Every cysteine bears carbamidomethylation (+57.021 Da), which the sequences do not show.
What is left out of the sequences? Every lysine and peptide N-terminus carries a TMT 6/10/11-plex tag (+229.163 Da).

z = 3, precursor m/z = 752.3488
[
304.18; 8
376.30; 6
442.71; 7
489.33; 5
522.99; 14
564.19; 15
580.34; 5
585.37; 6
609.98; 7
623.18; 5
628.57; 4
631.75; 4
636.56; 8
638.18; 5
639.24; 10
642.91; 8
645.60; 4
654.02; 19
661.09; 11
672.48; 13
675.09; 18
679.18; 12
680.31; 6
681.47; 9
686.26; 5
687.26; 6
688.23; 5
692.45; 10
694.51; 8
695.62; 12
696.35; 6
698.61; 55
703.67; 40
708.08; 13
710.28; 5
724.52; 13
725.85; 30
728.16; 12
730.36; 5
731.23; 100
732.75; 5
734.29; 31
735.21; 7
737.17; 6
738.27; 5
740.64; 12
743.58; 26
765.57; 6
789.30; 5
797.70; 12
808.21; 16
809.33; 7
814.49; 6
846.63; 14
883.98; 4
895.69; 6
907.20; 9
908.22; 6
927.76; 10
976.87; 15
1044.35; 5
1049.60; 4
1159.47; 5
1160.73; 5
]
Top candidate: S(+79.97)LINM(+15.99)VLDHVEDMEER
P(correct): 0.99
Cleavages seen: 11 of 15
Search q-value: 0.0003
Taxon: Homo sapiens
Order not fixed by the main ion series: S1-I3, M13-E14, E15-R16
Marked peaks: {"y2": 304.18, "y8(2+)": 522.99, "y4": 564.19, "y9(2+)": 580.34, "b3": 623.18, "y10(2+)": 636.56, "b4-H3PO4": 639.24, "b9(2+)": 675.09, "y5": 679.18, "y5 isotope": 680.31, "y11(2+)": 686.26, "b10(2+)": 724.52, "b4": 737.17, "b12-H3PO4(2+)": 797.70, "y6": 808.21, "y6 isotope": 809.33, "b12(2+)": 846.63, "y7": 907.20, "y7 isotope": 908.22, "b14-H3PO4(2+)": 927.76, "b14(2+)": 976.87, "y8": 1044.35, "y9": 1159.47}

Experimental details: Sample species: Homo sapiens. Experimental condition: strain: HEK293T; material: cells; extract: phosphopeptide enrichment (Fe-NTA); fraction: 5. enzyme=trypsin. Tandem mass spectra were obtained on Orbitrap Fusion Lumos by means of CID fragmentation. Fragment masses are of low resolution, good to about 0.5 m/z.